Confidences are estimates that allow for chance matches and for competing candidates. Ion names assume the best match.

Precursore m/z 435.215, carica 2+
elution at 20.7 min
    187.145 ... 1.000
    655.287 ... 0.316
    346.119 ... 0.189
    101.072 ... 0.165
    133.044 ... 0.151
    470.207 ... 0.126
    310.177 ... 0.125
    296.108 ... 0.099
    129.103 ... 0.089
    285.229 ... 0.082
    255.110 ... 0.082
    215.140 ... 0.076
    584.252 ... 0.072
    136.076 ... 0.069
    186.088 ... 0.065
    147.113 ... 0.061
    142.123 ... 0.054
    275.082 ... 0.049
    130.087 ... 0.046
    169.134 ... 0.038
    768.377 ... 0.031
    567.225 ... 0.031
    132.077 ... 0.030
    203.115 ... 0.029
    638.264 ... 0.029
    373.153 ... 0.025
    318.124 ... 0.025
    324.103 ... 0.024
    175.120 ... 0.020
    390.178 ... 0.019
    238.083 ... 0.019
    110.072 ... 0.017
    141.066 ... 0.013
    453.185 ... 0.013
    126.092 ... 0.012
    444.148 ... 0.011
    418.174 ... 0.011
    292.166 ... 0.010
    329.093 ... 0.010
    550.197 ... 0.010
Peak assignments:
  147.11 y1
  310.18 y2
  470.21 y3
  584.25 y4
  655.29 y5
  768.38 y6
  215.14 b2
  129.10 y1-18
  130.09 y1-17
  292.17 y2-18
  453.19 y3-17
  567.23 y4-17
  638.26 y5-17
  187.15 a2
  186.09 internal-AN
  275.08 internal-NC(cam)
  296.11 internal-C(cam)Y-28
  324.10 internal-C(cam)Y
  346.12 internal-ANC(cam)
  133.04 imm C(cam)
  136.08 imm Y
Possible sequences:
  TLANC(cam)YK [0.99]
Modifications: carbamidomethylation on C5 | Chemical formula: C37H60N10O12S | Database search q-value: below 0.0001 | Residues whose order the peaks leave open: none

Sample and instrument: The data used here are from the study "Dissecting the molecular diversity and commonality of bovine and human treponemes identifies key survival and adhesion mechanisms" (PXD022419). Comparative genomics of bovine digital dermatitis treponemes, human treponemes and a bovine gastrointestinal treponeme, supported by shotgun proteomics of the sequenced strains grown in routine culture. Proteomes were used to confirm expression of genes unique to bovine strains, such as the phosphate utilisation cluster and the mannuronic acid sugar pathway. Experimental condition: material: cell pellet. The protease here was trypsin. Data acquired on Q Exactive.